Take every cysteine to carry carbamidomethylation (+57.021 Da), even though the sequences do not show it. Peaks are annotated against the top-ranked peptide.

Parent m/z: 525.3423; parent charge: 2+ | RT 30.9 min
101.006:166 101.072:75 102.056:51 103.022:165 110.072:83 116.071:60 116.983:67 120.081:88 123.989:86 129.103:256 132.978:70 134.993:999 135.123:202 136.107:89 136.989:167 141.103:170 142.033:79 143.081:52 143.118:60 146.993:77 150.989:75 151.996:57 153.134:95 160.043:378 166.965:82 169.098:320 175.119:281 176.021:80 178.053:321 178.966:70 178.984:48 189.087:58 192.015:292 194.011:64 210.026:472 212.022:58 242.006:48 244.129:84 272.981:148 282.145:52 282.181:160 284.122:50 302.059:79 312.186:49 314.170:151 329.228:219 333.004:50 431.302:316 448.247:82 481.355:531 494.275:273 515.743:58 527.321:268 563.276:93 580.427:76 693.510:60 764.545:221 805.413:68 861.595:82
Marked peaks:
481.355  y4+
431.302  y8++
764.545  y7+
135.123  y1-H2O+
153.134  y1+
136.107  y1-NH3+
861.595  y8+
580.427  y5+
693.510  y6+
189.087  b2+
Leading candidate: TSPAIVPPK[Label:13C(6)]K[Label:13C(6)] (very strong, 99%)
Elemental formula: C36[13C]12H84N12O13 | Theoretical neutral mass: 1048.6683 Da | Intensity explained: 19% | Backbone bonds with an ion: 6 of 9 | Protein: Probable helicase senataxin (Setx, A2AKX3) | Residues: 1252-1261 | Species: Mus musculus | Order taken from the database: T1-S2, P7-K9

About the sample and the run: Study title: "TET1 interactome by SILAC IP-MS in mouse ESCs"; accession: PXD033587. Species of origin: Mus musculus. Recorded for this sample: material: embryonic stem cells; silac mix: Tet1 FLAG IP (light) vs empty vector IP (heavy). The peptides result from digestion with trypsin. Mass spectrometer LTQ Orbitrap Velos, fragmentation HCD.